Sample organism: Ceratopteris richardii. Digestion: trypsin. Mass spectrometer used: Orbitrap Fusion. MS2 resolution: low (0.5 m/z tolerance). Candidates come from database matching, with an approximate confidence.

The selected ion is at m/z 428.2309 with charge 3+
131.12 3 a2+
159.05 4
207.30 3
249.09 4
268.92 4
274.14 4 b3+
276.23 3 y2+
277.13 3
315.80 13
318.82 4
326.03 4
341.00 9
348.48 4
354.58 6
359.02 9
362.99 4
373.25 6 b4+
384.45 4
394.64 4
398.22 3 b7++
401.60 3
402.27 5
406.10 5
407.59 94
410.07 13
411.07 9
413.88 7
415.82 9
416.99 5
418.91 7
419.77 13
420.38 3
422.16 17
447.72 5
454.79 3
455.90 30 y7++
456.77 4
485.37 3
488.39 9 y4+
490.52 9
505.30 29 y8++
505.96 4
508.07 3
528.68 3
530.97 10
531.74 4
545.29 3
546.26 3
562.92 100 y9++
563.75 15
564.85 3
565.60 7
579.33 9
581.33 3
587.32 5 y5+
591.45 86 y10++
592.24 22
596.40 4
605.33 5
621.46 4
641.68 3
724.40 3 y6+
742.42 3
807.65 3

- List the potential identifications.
  TGDVWHVLVEK
How sure: confident

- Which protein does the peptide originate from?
  isoamylase (KP509_09G069700, A0A8T2U800), residues 152 to 162.

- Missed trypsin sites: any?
  No missed cleavages.

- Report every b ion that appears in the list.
  b3, b4 and b7.